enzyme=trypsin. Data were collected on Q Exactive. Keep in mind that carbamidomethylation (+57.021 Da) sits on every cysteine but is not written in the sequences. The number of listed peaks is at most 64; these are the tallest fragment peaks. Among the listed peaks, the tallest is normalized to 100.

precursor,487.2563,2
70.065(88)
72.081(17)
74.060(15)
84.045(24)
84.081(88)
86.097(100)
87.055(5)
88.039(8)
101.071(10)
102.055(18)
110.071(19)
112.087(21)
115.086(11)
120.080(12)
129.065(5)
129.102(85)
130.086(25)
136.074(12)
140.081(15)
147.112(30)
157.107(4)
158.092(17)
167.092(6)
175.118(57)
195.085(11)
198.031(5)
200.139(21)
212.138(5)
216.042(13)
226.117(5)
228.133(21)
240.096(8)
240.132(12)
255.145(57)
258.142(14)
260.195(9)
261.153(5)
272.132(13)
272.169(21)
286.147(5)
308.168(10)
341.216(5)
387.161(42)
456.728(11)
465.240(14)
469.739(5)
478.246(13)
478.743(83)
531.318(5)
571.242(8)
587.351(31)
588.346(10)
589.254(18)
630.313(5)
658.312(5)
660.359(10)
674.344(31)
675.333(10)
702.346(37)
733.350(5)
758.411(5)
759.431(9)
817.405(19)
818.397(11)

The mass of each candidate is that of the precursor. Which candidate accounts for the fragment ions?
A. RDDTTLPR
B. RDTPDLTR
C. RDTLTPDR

A, that is, RDDTTLPR. For the b and y ions, the match counts are 8 for A, 3 for B and 3 for C.

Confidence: 0.99
Annotation: 86.097 (imm. L/I); 70.065 (imm. P); 478.743 (parent-NH3++); 175.118 (y1); 255.145 (y2-NH3); 387.161 (b3); 702.346 (b6); 587.351 (y5); 674.344 (a6); 112.087 (imm. R-NH3); 272.169 (y2); 817.405 (y7); 589.254 (b5); 158.092 (y1-NH3); 74.060 (imm. T); 478.246 (parent-H2O++); 272.132 (b2); 571.242 (b5-H2O); 88.039 (imm. D); 157.107 (y1-H2O)